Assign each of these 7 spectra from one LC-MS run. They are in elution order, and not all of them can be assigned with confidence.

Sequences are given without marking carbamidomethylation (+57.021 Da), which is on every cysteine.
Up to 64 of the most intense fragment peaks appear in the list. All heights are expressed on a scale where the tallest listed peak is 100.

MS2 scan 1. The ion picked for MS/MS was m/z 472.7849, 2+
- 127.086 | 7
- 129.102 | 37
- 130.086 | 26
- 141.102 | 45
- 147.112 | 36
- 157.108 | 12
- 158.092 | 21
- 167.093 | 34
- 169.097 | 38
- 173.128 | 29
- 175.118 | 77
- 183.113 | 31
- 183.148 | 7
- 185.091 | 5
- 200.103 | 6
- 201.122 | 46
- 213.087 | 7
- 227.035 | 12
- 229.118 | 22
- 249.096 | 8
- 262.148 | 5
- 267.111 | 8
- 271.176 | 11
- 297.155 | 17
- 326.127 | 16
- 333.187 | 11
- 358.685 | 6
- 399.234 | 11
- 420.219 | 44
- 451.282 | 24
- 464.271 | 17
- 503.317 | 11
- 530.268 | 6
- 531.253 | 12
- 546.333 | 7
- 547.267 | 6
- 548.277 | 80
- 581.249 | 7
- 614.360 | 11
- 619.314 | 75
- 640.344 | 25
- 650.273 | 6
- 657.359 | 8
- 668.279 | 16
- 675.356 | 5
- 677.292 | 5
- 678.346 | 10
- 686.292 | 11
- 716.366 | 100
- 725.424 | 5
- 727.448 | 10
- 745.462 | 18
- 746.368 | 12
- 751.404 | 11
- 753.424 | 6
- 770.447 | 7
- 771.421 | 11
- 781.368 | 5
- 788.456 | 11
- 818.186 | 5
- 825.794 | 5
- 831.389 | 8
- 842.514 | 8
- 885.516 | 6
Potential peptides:
1. RLESK[Carbamyl]IR, 90%
Identified fragments:
ion	m/z
y1-H2O+	157.108
y1-NH3+	158.092
y1+	175.118
y2-NH3+	271.176
b3+	399.234
p-NH3++	464.271
y4+	546.333
b5-NH3+	640.344
b5+	657.359
b6-NH3+	753.424
b6+	770.447
y6-NH3+	771.421
y6+	788.456

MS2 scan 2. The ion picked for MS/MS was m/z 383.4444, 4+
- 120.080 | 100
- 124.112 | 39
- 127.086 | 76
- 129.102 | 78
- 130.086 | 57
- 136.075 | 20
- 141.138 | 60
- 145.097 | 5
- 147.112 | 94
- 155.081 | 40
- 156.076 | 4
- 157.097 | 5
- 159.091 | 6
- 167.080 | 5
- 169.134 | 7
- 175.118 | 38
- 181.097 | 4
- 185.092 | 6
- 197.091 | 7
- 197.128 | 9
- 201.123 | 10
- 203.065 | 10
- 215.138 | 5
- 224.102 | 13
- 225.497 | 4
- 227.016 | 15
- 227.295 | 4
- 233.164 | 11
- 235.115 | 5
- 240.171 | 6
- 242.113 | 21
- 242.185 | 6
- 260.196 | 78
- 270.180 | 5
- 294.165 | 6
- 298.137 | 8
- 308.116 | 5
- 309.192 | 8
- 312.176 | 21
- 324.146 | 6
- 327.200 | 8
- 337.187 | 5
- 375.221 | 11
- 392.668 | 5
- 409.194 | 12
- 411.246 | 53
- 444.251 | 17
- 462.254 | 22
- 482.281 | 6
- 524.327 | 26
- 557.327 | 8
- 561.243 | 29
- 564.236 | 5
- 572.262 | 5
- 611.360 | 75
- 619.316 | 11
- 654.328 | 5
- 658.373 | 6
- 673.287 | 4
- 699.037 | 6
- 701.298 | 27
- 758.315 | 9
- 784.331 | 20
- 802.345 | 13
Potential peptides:
1. HRDYETAT[Dehydrated]LSDIK, 70%
2. HRDYET[Dehydrated]ATLSDIK, 10%
3. HRDYETATLS[Dehydrated]DIK, 5%
4. another sequence or form, 15%
The doubt is over which residue is modified.
Identified fragments under the best match:
ion	m/z
y1-H2O+	129.102
y1-NH3+	130.086
Y immonium	136.075
y1+	147.112
y2-H2O+	242.185
y2+	260.196
b2+	294.165
y3+	375.221
b6-H2O++	392.668
b3+	409.194
y4+	462.254
y5-H2O+	557.327
int(RDYE)	564.236
b4+	572.262
y6+	658.373
b5+	701.298
b6-H2O+	784.331
b6+	802.345

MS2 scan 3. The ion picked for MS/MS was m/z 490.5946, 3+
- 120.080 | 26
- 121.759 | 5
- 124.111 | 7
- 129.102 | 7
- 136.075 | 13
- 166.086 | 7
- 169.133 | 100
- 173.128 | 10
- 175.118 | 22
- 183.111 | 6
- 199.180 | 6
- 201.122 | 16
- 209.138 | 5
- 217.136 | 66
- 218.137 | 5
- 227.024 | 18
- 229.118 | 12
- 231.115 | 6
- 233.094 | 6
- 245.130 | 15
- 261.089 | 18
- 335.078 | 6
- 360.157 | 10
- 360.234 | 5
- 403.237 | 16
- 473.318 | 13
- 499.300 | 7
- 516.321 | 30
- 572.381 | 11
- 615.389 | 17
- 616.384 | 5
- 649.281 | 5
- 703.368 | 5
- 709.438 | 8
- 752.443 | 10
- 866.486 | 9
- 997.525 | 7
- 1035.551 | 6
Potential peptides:
1. LMEVMNHVLGK[Carbamyl]R, 90%
Identified fragments:
ion	m/z
y1+	175.118
a2+	217.136
b2+	245.130
int(MEV)	360.157
y3+	403.237
y4+	516.321
y5+	615.389
y6+	752.443
y7+	866.486
y8+	997.525

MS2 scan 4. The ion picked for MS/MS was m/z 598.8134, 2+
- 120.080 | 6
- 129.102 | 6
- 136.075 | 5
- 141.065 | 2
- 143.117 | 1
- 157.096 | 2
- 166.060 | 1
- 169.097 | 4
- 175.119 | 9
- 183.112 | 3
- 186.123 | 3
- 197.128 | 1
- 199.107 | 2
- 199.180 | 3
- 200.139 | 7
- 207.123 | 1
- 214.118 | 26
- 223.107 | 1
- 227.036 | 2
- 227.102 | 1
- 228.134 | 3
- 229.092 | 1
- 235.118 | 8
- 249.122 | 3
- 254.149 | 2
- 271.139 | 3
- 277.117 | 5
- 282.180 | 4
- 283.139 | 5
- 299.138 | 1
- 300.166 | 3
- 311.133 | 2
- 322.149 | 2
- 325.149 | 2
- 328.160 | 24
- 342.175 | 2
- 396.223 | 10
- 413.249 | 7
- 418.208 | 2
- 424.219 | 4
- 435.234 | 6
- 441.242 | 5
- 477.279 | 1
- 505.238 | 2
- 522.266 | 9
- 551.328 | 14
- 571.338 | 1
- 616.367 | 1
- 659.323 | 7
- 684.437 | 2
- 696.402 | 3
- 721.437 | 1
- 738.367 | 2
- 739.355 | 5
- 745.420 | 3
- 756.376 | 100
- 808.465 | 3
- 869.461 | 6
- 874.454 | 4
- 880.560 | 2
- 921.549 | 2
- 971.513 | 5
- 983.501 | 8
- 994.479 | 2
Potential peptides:
1. GGVNIPHSPYR, 99%
Identified fragments:
ion	m/z
int(GV-CO)	129.102
Y immonium	136.075
int(GV)	157.096
y1+	175.119
a3+	186.123
int(NI-CO)	200.139
int(PH-CO)	207.123
b3+	214.118
int(NI)	228.134
int(PH)	235.118
int(GVN)	271.139
a4+	300.166
b4-NH3+	311.133
int(PHS)	322.149
b4+	328.160
a5+	413.249
y3-NH3+	418.208
b5-NH3+	424.219
y3+	435.234
b5+	441.242
y4-NH3+	505.238
y4+	522.266
y5+	659.323
y6-H2O+	738.367
y6-NH3+	739.355
y6+	756.376
y7+	869.461
y8+	983.501

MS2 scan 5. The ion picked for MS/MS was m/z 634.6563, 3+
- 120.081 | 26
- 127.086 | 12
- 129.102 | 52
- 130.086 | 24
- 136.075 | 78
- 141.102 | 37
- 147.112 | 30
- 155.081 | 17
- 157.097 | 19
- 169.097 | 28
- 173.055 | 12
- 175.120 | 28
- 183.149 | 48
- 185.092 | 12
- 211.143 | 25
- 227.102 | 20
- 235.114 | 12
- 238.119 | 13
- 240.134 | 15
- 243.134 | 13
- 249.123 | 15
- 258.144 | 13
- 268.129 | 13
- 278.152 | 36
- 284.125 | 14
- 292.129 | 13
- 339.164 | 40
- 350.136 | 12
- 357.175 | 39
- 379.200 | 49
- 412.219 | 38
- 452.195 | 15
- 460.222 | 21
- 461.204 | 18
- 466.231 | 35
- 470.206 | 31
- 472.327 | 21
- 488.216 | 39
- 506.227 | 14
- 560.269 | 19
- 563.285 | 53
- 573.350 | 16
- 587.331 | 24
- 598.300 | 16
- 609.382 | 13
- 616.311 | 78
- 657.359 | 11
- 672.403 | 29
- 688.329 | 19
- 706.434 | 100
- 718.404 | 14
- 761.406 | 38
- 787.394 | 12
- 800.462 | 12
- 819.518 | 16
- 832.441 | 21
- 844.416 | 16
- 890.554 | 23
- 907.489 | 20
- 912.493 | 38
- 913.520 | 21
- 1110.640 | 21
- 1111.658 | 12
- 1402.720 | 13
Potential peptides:
1. SPFEVQVGPEAGMQK[Carbamyl]VR, 40%
2. another sequence or form, 60%
Identified fragments:
ion	m/z
F immonium	120.081
a2+	157.097
y1+	175.120
b2+	185.092
b4+	461.204
b5+	560.269
y4+	573.350
b6+	688.329
y6+	761.406
b7+	787.394
y7+	832.441
b8+	844.416

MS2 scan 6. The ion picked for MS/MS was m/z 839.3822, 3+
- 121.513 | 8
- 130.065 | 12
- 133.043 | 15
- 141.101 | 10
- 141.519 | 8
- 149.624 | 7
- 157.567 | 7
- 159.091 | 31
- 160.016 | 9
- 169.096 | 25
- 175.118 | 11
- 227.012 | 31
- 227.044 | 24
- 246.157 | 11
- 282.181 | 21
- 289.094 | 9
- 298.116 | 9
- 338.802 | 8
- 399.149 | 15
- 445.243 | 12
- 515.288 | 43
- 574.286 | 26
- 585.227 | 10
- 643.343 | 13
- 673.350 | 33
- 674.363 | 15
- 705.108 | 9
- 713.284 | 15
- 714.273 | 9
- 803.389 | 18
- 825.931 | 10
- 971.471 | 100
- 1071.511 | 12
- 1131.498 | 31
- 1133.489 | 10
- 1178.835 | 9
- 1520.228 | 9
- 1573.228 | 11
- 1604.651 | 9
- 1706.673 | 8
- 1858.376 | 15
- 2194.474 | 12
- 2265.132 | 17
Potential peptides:
1. PALYEVPDGEWQCPACQPATAR, 99%
Identified fragments:
ion	m/z
C(cam) immonium	133.043
a2+	141.101
W immonium	159.091
b2+	169.096
y1+	175.118
y2+	246.157
b3+	282.181
int(QC)	289.094
int(PDGE)	399.149
b4+	445.243
y5+	515.288
b5+	574.286
int(PDGEW)	585.227
y6+	643.343
b6+	673.350
int(PDGEWQ)	713.284
y7+	803.389
y9+	971.471
b10+	1071.511
y10+	1131.498

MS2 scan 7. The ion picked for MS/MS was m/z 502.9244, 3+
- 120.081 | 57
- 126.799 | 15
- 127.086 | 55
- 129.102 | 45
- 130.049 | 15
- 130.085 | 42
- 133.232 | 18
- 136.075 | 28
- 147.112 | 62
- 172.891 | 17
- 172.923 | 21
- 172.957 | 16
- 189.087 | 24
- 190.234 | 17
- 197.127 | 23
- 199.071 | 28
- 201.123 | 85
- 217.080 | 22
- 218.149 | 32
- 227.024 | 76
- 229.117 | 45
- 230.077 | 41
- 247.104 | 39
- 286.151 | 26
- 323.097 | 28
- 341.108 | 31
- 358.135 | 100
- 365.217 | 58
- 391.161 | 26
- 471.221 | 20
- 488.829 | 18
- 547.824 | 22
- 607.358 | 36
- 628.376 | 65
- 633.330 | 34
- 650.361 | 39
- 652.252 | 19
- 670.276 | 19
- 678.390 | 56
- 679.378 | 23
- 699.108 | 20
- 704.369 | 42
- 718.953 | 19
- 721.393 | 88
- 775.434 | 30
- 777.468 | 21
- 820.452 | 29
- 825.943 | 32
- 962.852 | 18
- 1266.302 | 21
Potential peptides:
1. DNQLSEVANK[Carbamyl]FAK, 90%
Identified fragments:
ion	m/z
F immonium	120.081
y1-H2O+	129.102
y1-NH3+	130.085
y1+	147.112
int(SE-CO)	189.087
int(SE-H2O)	199.071
y2-NH3+	201.123
int(SE)	217.080
y2+	218.149
int(EV)	229.117
b2+	230.077
int(NK[Carbamyl])	286.151
b3-NH3+	341.108
b3+	358.135
y3+	365.217
b4+	471.221
y5-NH3+	633.330
y5+	650.361
y6-NH3+	704.369
y6+	721.393

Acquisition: Source species: Homo sapiens. Biotinylated HBV rcDNA on streptavidin magnetic beads incubated 5 min with HepG2-NTCP-K7 extract; washed, proteins eluted in 8 M urea, digested; LC-MS/MS on Orbitrap Exploris 480. Sample conditions: strain: HepG2-NTCP-K7; material: cell extract; time: 5 min; extract: streptavidin bead pull-down, urea elution. Protease for the digest: trypsin. MS/MS on Orbitrap Exploris 480, fragmentation by HCD.